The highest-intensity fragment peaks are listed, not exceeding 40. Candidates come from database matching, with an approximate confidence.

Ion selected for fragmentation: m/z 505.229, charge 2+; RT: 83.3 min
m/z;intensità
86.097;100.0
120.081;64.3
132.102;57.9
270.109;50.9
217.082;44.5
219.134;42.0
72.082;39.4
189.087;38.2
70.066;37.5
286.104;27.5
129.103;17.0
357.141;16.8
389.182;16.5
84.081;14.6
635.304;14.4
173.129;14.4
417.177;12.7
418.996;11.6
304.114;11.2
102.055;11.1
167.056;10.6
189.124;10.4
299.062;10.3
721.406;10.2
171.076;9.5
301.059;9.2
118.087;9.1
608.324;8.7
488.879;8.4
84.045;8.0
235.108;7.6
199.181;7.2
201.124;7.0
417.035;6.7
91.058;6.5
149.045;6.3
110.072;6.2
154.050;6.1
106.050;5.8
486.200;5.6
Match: SESAPGDFSL
Confidence in the match: 99%
Alternative assignments: none
PTMs: none
Theoretical neutral mass: 1008.4400 Da
From protein: Growth factor receptor-bound protein 2 (GRB2, P62993)
Residues the ladder does not order: S1-E2, P5-F8
Peak labels: {"L/I immonium": 86.10, "F immonium": 120.08, "y1": 132.10, "int(PGD)": 270.11, "b2": 217.08, "y2": 219.13, "a2": 189.09, "P immonium": 70.07, "b3-18": 286.10, "b4-18": 357.14, "y6": 635.30, "int(PGDF)": 417.18, "b3": 304.11, "E immonium": 102.06, "E-18 immonium": 84.05, "int(FS)": 235.11, "y2-18": 201.12}

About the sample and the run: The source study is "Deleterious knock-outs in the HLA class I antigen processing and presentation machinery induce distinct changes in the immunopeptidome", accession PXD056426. The origin of the sample is Homo sapiens. No protease was added before measurement. Acquisition details: instrument Q Exactive HF, fragmentation HCD.